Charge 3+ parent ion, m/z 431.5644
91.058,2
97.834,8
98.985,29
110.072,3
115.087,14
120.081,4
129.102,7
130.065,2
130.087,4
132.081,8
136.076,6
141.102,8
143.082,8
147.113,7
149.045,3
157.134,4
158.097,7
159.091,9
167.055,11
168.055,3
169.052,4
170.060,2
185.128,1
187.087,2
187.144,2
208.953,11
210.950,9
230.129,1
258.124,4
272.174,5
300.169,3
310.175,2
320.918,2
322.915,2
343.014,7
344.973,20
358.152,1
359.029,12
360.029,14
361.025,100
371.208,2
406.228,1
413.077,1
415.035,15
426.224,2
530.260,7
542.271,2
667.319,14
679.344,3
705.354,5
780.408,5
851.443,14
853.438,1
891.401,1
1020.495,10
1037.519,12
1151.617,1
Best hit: AALWAIHGYYK - firm
Chemical formula: C64H89N15O14; Precursor error: +0.0 ppm; Backbone bonds with an ion: 8 of 10; Protein: Tetratricopeptide repeat protein (SAMN05444388_109159, A0A1M5S7X6); Organism: Flavobacterium johnsoniae; Neutral mass: 1291.671 Da
Assigned peaks: 115.087 is a2, 667.319 is y5, 851.443 is y7, 1037.519 is y8, 1020.495 is y8-NH3, 159.091 is imm W, 143.082 is b2, 129.102 is y1-H2O, 147.113 is y1, 530.260 is y4, 136.076 is imm Y, 780.408 is y6, 130.087 is y1-NH3, 110.072 is imm H, 371.208 is int(ALW), 426.224 is y7²⁺, 310.175 is y2, 358.152 is int(HGY)

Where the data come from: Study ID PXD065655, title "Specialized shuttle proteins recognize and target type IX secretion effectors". Organism(s): Flavobacterium johnsoniae. Experimental condition: strain: CJ1827 (streptomycin-resistant derivative of ATCC 17061); material: cell lysate; medium: Casitone Yeast Extract (CYE); extract: anti-GFP co-immunoprecipitation after DSSO cross-linking. Digested with trypsin. Spectrometer: Q Exactive Plus. Processing: isotope clusters collapsed and converted to charge 1; other peaks left as measured.